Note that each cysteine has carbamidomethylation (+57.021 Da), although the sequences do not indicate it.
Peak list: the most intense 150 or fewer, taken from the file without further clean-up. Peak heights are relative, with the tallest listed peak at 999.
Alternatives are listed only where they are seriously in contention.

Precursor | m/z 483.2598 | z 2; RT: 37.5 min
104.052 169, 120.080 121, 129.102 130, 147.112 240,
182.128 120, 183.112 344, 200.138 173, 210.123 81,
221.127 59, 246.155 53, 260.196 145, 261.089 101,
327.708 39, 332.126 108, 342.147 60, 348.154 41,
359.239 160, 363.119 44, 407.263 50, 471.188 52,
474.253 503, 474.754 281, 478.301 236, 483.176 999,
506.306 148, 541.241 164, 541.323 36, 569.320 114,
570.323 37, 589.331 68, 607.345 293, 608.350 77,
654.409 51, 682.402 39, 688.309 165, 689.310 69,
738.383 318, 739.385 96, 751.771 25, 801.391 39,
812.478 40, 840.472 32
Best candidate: QVMEAFLK (0.99)
Mods: none
Formula: C44H72N10O12S
Error: -0.1 ppm
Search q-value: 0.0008
Precursor neutral mass: 964.505 Da
Annotated peaks: 104.052: M immonium; 120.080: F immonium; 129.102: y1-H2O; 147.112: y1; 200.138: a2; 210.123: b2-H2O; 260.196: y2; 261.089: internal-ME; 332.126: internal-MEA; 342.147: b3-NH3; 348.154: internal-EAF; 407.263: y3; 471.188: b4-NH3; 474.253: precursor-H2O^2; 474.754: precursor-H2O^2+i; 478.301: y4; 541.241: b5-H2O; 589.331: y5-H2O; 607.345: y5; 608.350: y5+i; 688.309: b6-H2O; 689.310: b6-H2O+i; 738.383: y6; 739.385: y6+i; 801.391: b7-H2O

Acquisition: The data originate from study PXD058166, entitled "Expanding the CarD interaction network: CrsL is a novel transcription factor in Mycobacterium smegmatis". Sample origin: Mycolicibacterium smegmatis. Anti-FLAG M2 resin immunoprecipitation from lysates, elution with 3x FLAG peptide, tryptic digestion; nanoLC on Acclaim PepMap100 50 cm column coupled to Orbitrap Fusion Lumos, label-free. The sample: material: cells; genotype: wild type (untagged); time: stationary phase (24 h); medium: Middlebrook 7H9 with 0.2% glycerol and 0.05% Tween 80; extract: anti-FLAG immunoprecipitation eluate. Proteins were subjected to digestion with trypsin. These are HCD spectra acquired on Orbitrap Fusion Lumos.